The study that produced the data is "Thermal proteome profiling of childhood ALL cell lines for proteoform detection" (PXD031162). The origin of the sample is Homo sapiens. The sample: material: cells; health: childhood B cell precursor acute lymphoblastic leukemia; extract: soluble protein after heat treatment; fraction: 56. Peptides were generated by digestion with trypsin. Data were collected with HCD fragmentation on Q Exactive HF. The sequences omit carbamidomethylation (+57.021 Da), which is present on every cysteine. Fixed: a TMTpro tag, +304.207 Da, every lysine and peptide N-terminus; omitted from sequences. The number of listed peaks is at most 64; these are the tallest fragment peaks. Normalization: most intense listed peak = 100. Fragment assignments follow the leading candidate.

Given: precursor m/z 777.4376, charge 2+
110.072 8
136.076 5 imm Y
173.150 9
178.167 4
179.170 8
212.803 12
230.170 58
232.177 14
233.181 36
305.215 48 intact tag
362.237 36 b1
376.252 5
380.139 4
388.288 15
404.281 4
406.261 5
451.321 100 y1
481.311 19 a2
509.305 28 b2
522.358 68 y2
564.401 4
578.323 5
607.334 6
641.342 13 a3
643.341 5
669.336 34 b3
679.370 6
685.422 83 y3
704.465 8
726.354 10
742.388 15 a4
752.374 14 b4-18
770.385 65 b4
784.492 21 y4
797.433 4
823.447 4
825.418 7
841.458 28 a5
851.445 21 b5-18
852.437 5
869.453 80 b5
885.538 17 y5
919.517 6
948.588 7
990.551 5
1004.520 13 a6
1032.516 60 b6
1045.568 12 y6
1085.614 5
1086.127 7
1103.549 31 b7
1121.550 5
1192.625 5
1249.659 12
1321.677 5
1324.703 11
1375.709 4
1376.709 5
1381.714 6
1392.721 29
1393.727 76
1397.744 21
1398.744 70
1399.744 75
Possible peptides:
* GFCTVYAK 99%
Modified residues: only the fixed ones | Chemical formula: C59[13C]14H114N12[15N]4O18S | Calculated monoisotopic mass: 1552.8569 Da | Explained intensity: 57% | Cleavages seen: 7 of 7 | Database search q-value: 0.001 | Source protein: F-actin-capping protein subunit alpha-1 (CAPZA1, P52907) | Organism: Homo sapiens | Neutral mass: 1552.861 Da | Peptide ends: one end was not made by the enzyme